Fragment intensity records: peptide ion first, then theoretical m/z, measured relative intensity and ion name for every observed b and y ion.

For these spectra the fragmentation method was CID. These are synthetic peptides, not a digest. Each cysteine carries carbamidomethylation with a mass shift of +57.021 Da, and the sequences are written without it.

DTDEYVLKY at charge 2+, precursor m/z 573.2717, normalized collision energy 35
182.08	30	y1
217.08	4	b2
310.18	26	y2
332.11	1	b3
423.26	14	y3
461.15	6	b4
482.73	38	b8^2
522.33	7	y4
624.21	9	b5
685.39	7	y5
723.28	29	b6
814.43	4	y6
836.37	90	b7
929.46	14	y7
964.46	100	b8

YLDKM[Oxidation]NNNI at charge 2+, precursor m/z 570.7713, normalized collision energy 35
246.14	7	y2
277.15	20	b2
360.19	2	y3
392.18	8	b3
432.70	1	y7^2
448.20	5	b7^2
474.23	8	y4
489.24	10	y8^2
505.22	100	b8^2
520.28	3	b4
621.27	2	y5
667.31	3	b5
749.36	9	y6
781.35	5	b6
864.39	55	y7
895.40	12	b7
977.47	2	y8
1009.44	3	b8

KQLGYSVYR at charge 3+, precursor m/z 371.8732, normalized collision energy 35
175.12	5	y1
219.13	12	y3^2
262.64	48	y4^2
295.67	10	b5^2
338.18	100	y2
339.18	48	b6^2
344.18	7	y5^2
388.72	31	b7^2
427.27	19	b4
429.23	5	y7^2
437.25	33	y3
470.25	2	b8^2
524.28	29	y4
590.33	26	b5
677.36	10	b6

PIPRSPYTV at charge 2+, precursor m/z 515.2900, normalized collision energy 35
211.14	21	b2
219.13	3	y2
406.23	2	b7^2
410.22	12	y7^2
456.75	11	b8^2
464.30	1	b4
466.76	1	y8^2
479.25	1	y4
551.33	1	b5
811.45	5	b7
819.44	100	y7
912.49	2	b8

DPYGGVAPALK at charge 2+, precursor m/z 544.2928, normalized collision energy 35
213.09	8	b2
260.20	6	y2
299.70	3	y6^2
328.21	2	y7^2
331.23	2	y3
356.72	1	y8^2
376.15	26	b3
428.29	35	y4
433.17	19	b4
438.25	35	y9^2
486.78	29	y10^2
490.19	13	b5
499.32	54	y5
589.26	25	b6
598.39	15	y6
655.41	46	y7
660.30	32	b7
712.44	100	y8
757.35	2	b8
828.39	5	b9
875.50	25	y9
941.47	13	b10

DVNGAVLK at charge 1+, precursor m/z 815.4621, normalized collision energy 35
260.20	9	y2
329.15	1	b3
359.27	48	y3
386.17	10	b4
430.30	12	y4
457.20	75	b5
487.32	30	y5
556.27	80	b6
601.37	49	y6
669.36	37	b7
700.44	100	y7

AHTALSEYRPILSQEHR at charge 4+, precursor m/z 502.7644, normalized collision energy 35
156.59	2	y2^2
175.12	3	y1
209.10	20	b2
285.14	2	y4^2
310.15	3	b3
312.18	13	y2
328.66	17	y5^2
376.19	1	b10^3
381.19	1	b4
385.20	3	y6^2
433.57	64	y10^3
441.22	21	y3
441.74	5	y7^2
451.58	1	b12^3
476.58	8	y11^3
480.59	22	b13^3
490.27	24	y8^2
494.27	100	b5
515.26	2	b9^2
543.29	8	y13^3
563.79	3	b10^2
566.97	16	y14^3
568.32	3	y9^2
569.28	13	y4
600.65	57	y15^3
611.98	27	b16^3
620.33	24	b11^2
646.34	3	y16^3
649.85	13	y10^2
656.31	15	y5
676.87	10	b12^2
710.35	5	b7
714.37	10	y11^2
720.39	5	b13^2
757.89	37	y12^2
769.40	1	y6
784.41	1	b14^2
814.43	22	y13^2
848.94	2	b15^2
849.95	4	y14^2

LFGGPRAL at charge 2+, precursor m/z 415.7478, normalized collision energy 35
261.16	38	b2
318.18	3	b3
350.20	3	b7^2
359.24	5	y3
375.20	3	b4
456.29	7	y4
513.31	5	y5
570.34	100	y6
699.39	2	b7
717.40	5	y7

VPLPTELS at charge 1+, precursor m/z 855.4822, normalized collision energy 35
310.21	13	b3
348.18	2	y3
407.27	1	b4
508.31	3	b5
546.28	100	y5
637.36	30	b6
659.36	15	y6
750.44	55	b7
756.41	15	y7

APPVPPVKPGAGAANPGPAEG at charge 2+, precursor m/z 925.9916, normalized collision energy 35
266.15	1	b3
365.22	14	b4
373.17	8	y4
430.19	2	y5
462.27	1	b5
527.25	77	y6
641.29	11	y7
658.39	5	b7
695.36	2	y16^2
711.40	2	b16^2
712.33	1	y8
739.91	5	b17^2
743.89	50	y17^2
786.49	5	b8
788.44	2	b18^2
823.95	11	b19^2
840.38	3	y10
841.95	8	y19^2
888.48	35	b20^2
890.47	17	y20^2
1011.60	3	b11
1065.50	15	y13
1068.62	2	b12
1139.66	5	b13
1193.59	5	y14
1210.69	18	b14
1324.74	100	b15
1389.71	3	y16
1478.81	10	b17
1486.76	48	y17
1682.89	5	y19

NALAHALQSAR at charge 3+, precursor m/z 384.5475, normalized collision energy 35
186.09	9	b2
299.17	6	b3
323.19	2	y6^2
333.19	5	y3
346.20	1	b7^2
391.72	3	y7^2
410.23	2	b8^2
427.24	40	y8^2
461.25	6	y4
483.78	100	y9^2
519.30	11	y10^2

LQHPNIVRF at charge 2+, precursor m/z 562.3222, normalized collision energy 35
166.09	4	y1
242.15	5	b2
295.66	1	b5^2
322.19	5	y2
373.22	7	y6^2
379.21	35	b3
401.73	1	b7^2
421.26	4	y3
441.75	100	y7^2
476.26	4	b4
479.78	18	b8^2
505.78	4	y8^2
534.34	14	y4
648.38	5	y5
703.39	3	b6
745.44	76	y6
802.46	3	b7
882.49	27	y7
958.56	4	b8

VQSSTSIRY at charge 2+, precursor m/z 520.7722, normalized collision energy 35
182.08	1	y1
228.13	35	b2
315.17	6	b3
338.18	8	y2
430.24	15	b8^2
451.27	3	y3
471.24	8	y8^2
503.25	30	b5
538.30	8	y4
639.35	7	y5
703.36	1	b7
726.38	14	y6
813.41	100	y7
859.46	2	b8